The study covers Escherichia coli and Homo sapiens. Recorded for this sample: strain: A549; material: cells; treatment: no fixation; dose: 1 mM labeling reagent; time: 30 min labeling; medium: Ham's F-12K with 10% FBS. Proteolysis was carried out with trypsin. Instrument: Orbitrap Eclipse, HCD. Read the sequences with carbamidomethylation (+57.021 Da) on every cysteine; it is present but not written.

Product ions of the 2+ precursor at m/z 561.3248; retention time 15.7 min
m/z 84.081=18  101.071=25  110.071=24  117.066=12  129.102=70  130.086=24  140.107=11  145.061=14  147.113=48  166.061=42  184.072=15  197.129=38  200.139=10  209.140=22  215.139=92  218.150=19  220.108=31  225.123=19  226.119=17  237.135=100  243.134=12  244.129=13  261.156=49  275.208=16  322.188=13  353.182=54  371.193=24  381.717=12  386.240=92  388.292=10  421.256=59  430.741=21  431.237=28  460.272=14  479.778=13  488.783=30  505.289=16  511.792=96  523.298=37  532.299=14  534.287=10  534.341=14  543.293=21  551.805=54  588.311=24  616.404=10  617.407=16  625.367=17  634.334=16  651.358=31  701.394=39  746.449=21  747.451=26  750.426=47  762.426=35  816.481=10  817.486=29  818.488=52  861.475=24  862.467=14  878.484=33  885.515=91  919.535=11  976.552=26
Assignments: 147.113 is y(1)+ +K, 261.156 is y(2)+ +N, 588.311 is y(5)+ +NNV, 701.394 is y(6)+ +I, 885.515 is y(7)+ +K(+56.03), 511.792 is y(8)++ +H, 237.135 is b(2)+ +VH, 421.256 is b(3)+ +K(+56.03), 534.341 is b(4)+ +I, 762.426 is b(6)+ +NN, 381.717 is b(6)++, 129.102 is y(1)-H2O+, 130.086 is y(1)-NH3+, 244.129 is y(2)-NH3+, 209.140 is a(2)+, 84.081 is Imm-K-NH3, 110.071 is Imm-H
Candidates: {"VHK(+56.03)INNVNK": 0.90}
Mods: propionylation on K3 | Error: -0.2 ppm | Explained intensity: 38% | Backbone bonds with an ion: 7 of 8 | Source protein: Alpha-actinin-4 (ACTN4, O43707) | Location: 106-114 | Protein's organism: Homo sapiens | Measured neutral mass: 1120.635 Da | Residues whose order the peaks leave open: none